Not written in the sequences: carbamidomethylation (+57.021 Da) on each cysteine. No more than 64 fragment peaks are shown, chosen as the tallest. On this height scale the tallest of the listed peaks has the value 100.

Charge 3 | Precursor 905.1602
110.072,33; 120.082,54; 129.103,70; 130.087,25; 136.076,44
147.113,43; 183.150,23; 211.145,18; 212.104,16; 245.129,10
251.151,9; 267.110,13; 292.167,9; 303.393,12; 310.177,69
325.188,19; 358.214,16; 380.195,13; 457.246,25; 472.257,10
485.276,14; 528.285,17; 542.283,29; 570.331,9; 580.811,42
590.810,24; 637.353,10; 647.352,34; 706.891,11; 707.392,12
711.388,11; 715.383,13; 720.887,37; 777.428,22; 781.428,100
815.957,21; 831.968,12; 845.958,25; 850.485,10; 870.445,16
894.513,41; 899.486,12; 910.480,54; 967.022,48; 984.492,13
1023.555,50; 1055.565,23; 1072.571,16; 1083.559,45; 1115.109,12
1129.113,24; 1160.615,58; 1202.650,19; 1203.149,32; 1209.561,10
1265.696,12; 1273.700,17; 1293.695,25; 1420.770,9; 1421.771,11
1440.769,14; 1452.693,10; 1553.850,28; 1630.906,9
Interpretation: KAVADGRGDNVPIFLHEIPNLFYK
ID confidence: secure
Modifications: none
Molecular formula: C126H193N33O34
Backbone bonds with an ion: 15 of 23
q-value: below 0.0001
Neutral mass: 2712.459 Da
Residues whose order the peaks leave open: K1-D5, G6-D9, P19-N20
Ion assignments: 147.113 (y_1); 310.177 (y_2); 457.246 (y_3); 570.331 (y_4); 781.428 (y_6); 894.513 (y_7); 1023.555 (y_8); 1160.615 (y_9); 580.811 (y_9++); 1273.700 (y_10); 637.353 (y_10++); 1420.770 (y_11); 1630.906 (y_13); 815.957 (y_13++); 1115.109 (y_19++); 485.276 (b_5); 870.445 (b_9); 984.492 (b_10); 1083.559 (b_11); 590.810 (b_12++); 1293.695 (b_13); 647.352 (b_13++); 1440.769 (b_14); 720.887 (b_14++); 1553.850 (b_15); 777.428 (b_15++); 845.958 (b_16++); 910.480 (b_17++); 967.022 (b_18++); 1072.571 (b_20++); 1129.113 (b_21++); 1202.650 (b_22++); 129.103 (y_1-H2O); 130.087 (y_1-NH3); 292.167 (y_2-H2O); 1055.565 (a_11); 1265.696 (a_13); 899.486 (p-NH3+++); 183.150 (PI-CO internal); 211.145 (PI internal); 212.104 (PN internal); 251.151 (LH internal); 267.110 (HE internal); 325.188 (IPN internal); 358.214 (PIF internal); 380.195 (LHE internal); 472.257 (PNLF internal); 110.072 (imm H); 120.082 (imm F); 136.076 (imm Y); 1203.149 (b_22++ isotope); 1421.771 (y_11 isotope)

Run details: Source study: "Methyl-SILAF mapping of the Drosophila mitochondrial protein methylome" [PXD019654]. This one is from Drosophila melanogaster. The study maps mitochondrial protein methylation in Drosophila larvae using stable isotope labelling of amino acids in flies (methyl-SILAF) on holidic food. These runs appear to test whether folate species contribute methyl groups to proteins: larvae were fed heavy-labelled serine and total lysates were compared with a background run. Protein digestion was performed with trypsin. Which fragmentation method? HCD.